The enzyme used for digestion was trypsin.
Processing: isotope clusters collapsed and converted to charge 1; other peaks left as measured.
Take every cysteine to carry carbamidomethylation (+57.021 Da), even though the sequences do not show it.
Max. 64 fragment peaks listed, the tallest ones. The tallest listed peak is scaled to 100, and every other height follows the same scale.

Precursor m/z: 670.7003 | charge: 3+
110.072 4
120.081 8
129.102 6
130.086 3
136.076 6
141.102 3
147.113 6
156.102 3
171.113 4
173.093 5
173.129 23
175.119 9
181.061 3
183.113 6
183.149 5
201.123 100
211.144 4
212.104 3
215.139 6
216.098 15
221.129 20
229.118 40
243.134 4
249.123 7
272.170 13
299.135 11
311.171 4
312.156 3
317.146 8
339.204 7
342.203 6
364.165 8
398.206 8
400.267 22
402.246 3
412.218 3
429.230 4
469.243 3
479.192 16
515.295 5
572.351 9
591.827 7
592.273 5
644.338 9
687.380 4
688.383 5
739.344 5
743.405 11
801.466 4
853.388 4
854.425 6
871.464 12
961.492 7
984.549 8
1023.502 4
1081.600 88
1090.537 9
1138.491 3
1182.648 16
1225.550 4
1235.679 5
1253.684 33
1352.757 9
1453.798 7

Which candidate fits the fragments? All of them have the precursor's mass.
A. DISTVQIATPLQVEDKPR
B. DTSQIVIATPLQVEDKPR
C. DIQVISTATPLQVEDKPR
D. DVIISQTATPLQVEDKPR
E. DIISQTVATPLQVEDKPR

Which one? E, DIISQTVATPLQVEDKPR. Compare the matched b and y ions: 13 for A, 12 for B, 13 for C, 12 for D and 17 for E.

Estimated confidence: 99%
Identified fragments:
a2 201.12
y9 1081.60
b2 229.12
y11 1253.68
y3 400.27
y10 1182.65
SQ internal 216.10
y2 272.17
y7 871.46
y6 743.41
SQT-H2O internal 299.14
y12 1352.76
y5 644.34
y1 175.12
SQT internal 317.15
y8 984.55
y13 1453.80
y10++ 591.83
PLQ internal 339.20
b3 342.20
y4 515.30
y11-H2O 1235.68
PL-CO internal 183.15
AT internal 173.09
VA internal 171.11
b4 429.23
PL internal 211.14